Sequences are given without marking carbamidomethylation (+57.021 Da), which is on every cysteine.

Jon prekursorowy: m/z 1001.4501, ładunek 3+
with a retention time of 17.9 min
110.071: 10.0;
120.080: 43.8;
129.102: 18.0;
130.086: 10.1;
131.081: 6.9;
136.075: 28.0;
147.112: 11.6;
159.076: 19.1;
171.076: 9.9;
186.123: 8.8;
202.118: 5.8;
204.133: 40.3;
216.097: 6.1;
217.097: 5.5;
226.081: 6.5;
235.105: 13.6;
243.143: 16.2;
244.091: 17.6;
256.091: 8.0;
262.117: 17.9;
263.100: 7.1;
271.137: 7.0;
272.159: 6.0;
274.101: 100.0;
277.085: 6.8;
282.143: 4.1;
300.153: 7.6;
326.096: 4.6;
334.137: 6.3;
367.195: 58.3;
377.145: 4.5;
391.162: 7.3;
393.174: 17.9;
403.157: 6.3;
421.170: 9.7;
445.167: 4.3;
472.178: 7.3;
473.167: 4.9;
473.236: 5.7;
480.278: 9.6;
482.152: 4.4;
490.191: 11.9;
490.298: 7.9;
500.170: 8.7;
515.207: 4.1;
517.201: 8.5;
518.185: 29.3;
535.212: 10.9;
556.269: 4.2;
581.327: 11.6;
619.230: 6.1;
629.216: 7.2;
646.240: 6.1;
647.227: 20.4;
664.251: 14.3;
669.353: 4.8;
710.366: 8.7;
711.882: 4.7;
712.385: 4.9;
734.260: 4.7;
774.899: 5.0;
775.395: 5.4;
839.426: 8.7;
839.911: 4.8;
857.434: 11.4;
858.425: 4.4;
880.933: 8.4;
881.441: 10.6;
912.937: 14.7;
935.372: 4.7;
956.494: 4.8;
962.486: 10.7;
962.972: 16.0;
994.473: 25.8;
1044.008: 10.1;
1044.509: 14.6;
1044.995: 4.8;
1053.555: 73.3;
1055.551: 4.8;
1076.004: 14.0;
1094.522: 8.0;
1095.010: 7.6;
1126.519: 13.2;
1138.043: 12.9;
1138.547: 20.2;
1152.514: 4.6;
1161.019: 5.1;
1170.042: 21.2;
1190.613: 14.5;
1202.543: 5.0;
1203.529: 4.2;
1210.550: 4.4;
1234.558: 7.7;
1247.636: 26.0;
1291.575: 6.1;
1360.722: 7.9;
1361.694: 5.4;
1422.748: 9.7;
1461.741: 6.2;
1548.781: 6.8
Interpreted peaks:
110.071  imm(H)
120.080  imm(F)
129.102  y(1)-H2O
130.086  y(1)-NH3
131.081  a(2)
136.075  imm(Y)
147.112  y(1)
159.076  b(2)
186.123  y(2)-H2O
204.133  y(2)
216.097  internal NE-CO
226.081  internal NE-H2O
235.105  internal DF-CO
244.091  internal NE
256.091  b(3)-H2O
262.117  internal FN
263.100  internal DF
272.159  internal TLG
274.101  b(3)
277.085  internal M[Oxidation]E
367.195  y(3)
377.145  internal DFN
391.162  internal FNE
393.174  a(4)
403.157  b(4)-H2O
421.170  b(4)
473.236  internal PVFE
480.278  y(4)
515.207  internal STYY
517.201  b(5)-H2O
518.185  b(5)-NH3
535.212  b(5)
581.327  y(5)
646.240  b(6)-H2O
647.227  b(6)-NH3
664.251  b(6)
710.366  y(6)
734.260  b(7)-NH3
774.899  y(14)(2+)
775.395  y(14)(2+) iso1
839.426  y(15)(2+)
857.434  y(7)
912.937  y(16)(2+)
956.494  y(8)
994.473  y(17)(2+)
1044.008  y(18)-CH4SO(2+)
1044.509  y(18)-CH4SO(2+) iso1
1053.555  y(9)
1076.004  y(18)(2+)
1094.522  y(19)-CH4SO(2+)
1126.519  y(19)(2+)
1138.043  y(20)-CH4SO(2+)
1138.547  y(20)-CH4SO(2+) iso1
1170.042  y(20)(2+)
1190.613  y(10)
1234.558  y(21)(2+)
1247.636  y(11)
1291.575  y(22)(2+)
1360.722  y(12)
1548.781  y(14)
Ranking:
1) TGDFNESTYYM[Oxidation]ESTLGHPVFETIYGK, 0.99
Mods: oxidation on M11 | Calculated monoisotopic mass: 3001.3328 Da | Precursor error: -1.4 ppm | Share of listed intensity explained: 78% | Backbone bonds with an ion: 23 of 25 | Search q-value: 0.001 | Protein: Beta-ureidopropionase (pyd3, Q964D8) | Taxon: Dictyostelium discoideum

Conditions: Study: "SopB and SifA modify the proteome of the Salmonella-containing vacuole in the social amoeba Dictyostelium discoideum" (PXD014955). Organisms in this study: Dictyostelium discoideum and Salmonella enterica subsp. enterica serovar Typhimurium str. 14028S. Recorded for this sample: fraction: gel slice 6. Cleavage enzyme: trypsin. Fragmentation by HCD; spectra measured on Q Exactive.